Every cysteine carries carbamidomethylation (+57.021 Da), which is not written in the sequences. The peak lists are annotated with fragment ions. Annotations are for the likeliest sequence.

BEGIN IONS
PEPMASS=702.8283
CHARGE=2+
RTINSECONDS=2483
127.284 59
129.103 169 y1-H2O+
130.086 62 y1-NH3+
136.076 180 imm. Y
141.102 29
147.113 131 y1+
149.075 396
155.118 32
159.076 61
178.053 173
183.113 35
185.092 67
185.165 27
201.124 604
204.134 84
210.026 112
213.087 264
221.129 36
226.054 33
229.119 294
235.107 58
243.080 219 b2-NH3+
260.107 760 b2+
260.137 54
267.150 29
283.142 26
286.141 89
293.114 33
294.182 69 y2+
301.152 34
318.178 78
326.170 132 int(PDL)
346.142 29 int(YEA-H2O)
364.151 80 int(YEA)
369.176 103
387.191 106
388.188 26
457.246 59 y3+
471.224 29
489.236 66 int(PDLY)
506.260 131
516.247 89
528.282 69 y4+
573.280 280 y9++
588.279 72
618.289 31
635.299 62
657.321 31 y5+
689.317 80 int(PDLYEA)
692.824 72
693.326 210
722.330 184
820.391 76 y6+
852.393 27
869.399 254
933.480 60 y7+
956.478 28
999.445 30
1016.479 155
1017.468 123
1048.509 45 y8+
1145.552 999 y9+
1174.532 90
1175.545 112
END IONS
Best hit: MQPDLYEAYFK (prob. 99%)
PTMs: none
Explained intensity: 44%
Backbone bonds with an ion: 9 of 10
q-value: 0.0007
Species: Dictyostelium discoideum
Measured neutral mass: 1403.642 Da
Probably co-isolated: DLGTFFSESTNGK (2+), giving y2+ 204.134, b2+ 229.119, b3+ 286.141, y3+ 318.178, b4+ 387.191, y5+ 506.260, y6+ 635.299, y7+ 722.330, y8+ 869.399, y11+ 1174.532

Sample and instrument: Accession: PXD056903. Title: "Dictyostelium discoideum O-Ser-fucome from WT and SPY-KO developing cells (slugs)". The material is from Dictyostelium discoideum. Conditions of this sample: strain: AX3; genotype: wild type; treatment: immunoprecipitation with anti-O-Ser-fucose antibody; extract: anti-FOS immunoprecipitate. Cleavage enzyme: trypsin. Run on Q Exactive Plus, fragmented with HCD.